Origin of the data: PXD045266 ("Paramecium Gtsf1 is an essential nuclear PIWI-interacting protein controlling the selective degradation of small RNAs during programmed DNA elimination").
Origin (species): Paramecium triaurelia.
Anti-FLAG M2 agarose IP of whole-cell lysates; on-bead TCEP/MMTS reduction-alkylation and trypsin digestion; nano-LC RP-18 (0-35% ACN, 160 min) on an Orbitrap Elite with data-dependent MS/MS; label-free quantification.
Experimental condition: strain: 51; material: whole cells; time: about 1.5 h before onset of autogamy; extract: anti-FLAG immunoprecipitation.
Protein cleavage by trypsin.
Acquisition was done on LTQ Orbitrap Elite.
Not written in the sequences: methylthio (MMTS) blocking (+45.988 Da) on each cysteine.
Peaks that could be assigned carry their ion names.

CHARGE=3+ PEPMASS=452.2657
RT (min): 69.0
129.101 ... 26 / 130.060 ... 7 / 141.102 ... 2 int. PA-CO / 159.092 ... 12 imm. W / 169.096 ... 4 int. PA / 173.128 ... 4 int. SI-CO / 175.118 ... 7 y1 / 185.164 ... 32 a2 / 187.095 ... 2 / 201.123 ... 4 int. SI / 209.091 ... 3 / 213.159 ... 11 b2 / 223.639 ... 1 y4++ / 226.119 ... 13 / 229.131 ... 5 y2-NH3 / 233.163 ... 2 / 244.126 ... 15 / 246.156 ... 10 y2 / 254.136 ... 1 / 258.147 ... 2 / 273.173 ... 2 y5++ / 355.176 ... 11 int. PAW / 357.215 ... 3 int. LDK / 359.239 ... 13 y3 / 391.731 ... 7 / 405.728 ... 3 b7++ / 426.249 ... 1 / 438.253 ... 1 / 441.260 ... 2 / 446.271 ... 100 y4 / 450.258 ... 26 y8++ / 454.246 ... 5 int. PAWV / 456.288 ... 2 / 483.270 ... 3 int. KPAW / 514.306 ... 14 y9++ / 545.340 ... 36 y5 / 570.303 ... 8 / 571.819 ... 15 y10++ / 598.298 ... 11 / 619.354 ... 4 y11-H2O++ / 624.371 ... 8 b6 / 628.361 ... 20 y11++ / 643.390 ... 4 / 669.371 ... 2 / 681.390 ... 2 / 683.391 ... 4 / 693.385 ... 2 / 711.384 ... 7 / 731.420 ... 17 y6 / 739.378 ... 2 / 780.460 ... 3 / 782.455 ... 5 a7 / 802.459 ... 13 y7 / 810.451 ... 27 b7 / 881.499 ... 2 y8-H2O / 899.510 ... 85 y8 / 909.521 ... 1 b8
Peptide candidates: {"VLDKPAWVSIAR": "very strong"}
PTMs: none
Theoretical neutral mass: 1353.7769 Da
Explained intensity: 80%
Bond coverage: 11 of 11
Measured neutral mass: 1353.775 Da